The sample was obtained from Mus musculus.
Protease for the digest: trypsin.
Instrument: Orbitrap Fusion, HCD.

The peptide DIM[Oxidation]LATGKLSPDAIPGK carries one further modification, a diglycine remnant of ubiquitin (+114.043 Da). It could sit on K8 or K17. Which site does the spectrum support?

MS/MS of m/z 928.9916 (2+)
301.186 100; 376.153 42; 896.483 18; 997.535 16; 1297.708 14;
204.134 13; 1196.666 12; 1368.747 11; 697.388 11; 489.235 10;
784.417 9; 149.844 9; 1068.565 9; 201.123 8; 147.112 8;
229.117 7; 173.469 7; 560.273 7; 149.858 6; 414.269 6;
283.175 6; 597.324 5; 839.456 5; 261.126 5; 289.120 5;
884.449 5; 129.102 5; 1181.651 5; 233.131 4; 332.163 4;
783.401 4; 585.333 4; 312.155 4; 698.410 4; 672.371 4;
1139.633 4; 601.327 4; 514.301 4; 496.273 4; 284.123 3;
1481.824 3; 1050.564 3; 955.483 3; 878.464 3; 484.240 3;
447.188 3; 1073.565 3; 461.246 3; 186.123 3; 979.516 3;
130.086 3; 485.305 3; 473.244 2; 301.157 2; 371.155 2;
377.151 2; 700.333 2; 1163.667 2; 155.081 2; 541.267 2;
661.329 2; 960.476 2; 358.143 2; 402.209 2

Fits K8, not K17: y2+ at 204.134, y3+ at 301.186 and y7+ at 697.388. K8 bears the modification, and the peptide is DIM[Oxidation]LATGK[GG]LSPDAIPGK.

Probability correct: 99%
Assignments: y1-H2O+ 129.102; y1-NH3+ 130.086; y1+ 147.112; internal PG 155.081; y2-H2O+ 186.123; a2+ 201.123; y2+ 204.134; b2+ 229.117; internal IM[Oxidation]-CO 233.131; internal IM[Oxidation] 261.126; y3-H2O+ 283.175; internal PDA 284.123; y3+ 301.186; b3-CH4SO+ 312.155; internal M[Oxidation]LA 332.163; b3-H2O+ 358.143; internal SPDA 371.155; b3+ 376.153; y4+ 414.269; y5+ 485.305; b4+ 489.235; b5-CH4SO+ 496.273; internal TGK[GG]L 514.301; b5+ 560.273; b6-CH4SO+ 597.324; b6+ 661.329; y7+ 697.388; b7-H2O+ 700.333; y8+ 784.417; b8-CH4SO+ 896.483; b8+ 960.476; b9+ 1073.565; y10+ 1139.633; y11+ 1196.666; y12+ 1297.708; y13+ 1368.747; y14+ 1481.824